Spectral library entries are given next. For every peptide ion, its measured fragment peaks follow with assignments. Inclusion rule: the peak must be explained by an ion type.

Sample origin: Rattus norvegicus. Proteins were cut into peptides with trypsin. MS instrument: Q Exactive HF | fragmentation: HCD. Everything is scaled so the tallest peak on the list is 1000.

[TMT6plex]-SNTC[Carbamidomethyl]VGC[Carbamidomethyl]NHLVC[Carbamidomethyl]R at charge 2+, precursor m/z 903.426
- 175.119/350 <y1>
- 230.171/407 <intact tag>
- 317.203/264 <b1>
- 318.125/104 <y2-NH3>
- 335.150/208 <y2>
- 431.246/194 <b2>
- 434.219/147 <y3>
- 504.297/93 <a3>
- 532.294/144 <b3>
- 547.305/106 <y4>
- 630.279/325 <b9++>
- 664.327/90 <a4>
- 684.363/129 <y5>
- 686.817/189 <b10++>
- 692.325/255 <b4>
- 736.355/121 <b11++>
- 763.403/61 <a5>
- 791.397/175 <b5>
- 798.407/91 <y6>
- 816.367/64 <b12++>
- 848.411/69 <b6>
- 894.418/380 <p-H2O++>
- 894.913/1000 <p-NH3++>
- 1015.449/352 <y8>
- 1114.526/137 <y9>
- 1122.491/137 <b8>
- 1259.546/157 <b9>
- 1274.551/151 <y10>
- 1372.631/79 <b10>
- 1375.612/151 <y11>
- 1471.699/103 <b11>
- 1489.640/154 <y12>
- 1631.715/88 <b12>
Match probability: 99%